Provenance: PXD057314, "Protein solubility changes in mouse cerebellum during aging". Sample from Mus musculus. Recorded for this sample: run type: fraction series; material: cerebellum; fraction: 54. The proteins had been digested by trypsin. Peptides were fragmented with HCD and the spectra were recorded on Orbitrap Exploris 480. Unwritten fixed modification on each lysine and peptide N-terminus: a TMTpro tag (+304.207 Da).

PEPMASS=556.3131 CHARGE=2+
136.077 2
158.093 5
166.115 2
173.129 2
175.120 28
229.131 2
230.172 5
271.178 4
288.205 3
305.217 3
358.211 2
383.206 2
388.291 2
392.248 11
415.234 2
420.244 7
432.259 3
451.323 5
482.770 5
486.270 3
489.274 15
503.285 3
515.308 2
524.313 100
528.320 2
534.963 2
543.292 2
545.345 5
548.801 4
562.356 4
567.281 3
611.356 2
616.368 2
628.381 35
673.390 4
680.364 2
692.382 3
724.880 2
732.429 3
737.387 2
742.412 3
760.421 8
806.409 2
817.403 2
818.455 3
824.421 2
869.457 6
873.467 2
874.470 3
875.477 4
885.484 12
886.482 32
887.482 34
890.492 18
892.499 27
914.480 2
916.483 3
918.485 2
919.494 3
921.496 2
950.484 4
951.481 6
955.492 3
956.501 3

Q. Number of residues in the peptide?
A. Peptide length = 7 residues.

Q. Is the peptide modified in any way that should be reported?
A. Yes, the peptide is modified: oxidation on M2.

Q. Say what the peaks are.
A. 175.120 -> y1 +R, 288.205 -> y2 +L, 432.259 -> y4 +GS, 545.345 -> y5 +L, 692.382 -> y6 +M(+15.99), 420.244 -> b1 +D, 567.281 -> b2 +M(+15.99), 680.364 -> b3 +L, 737.387 -> b4 +G, 824.421 -> b5 +S, 158.093 -> y1-NH3, 271.178 -> y2-NH3, 358.211 -> y3-NH3, 415.234 -> y4-NH3, 528.320 -> y5-NH3, 628.381 -> y6-CH4SO, 503.285 -> b2-CH4SO, 616.368 -> b3-CH4SO, 673.390 -> b4-CH4SO, 760.421 -> b5-CH4SO, 806.409 -> b5-H2O, 919.494 -> b6-H2O, 392.248 -> a1, 524.313 -> precursor-CH4SO 2+, 305.217 -> whole tag

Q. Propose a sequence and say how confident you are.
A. DM(+15.99)LGSLR
Assignment confidence: high
Alternative assignments: -

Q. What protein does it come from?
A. Cdc42 effector protein 4 (Cdc42ep4, Q9JM96), residues 99 to 105.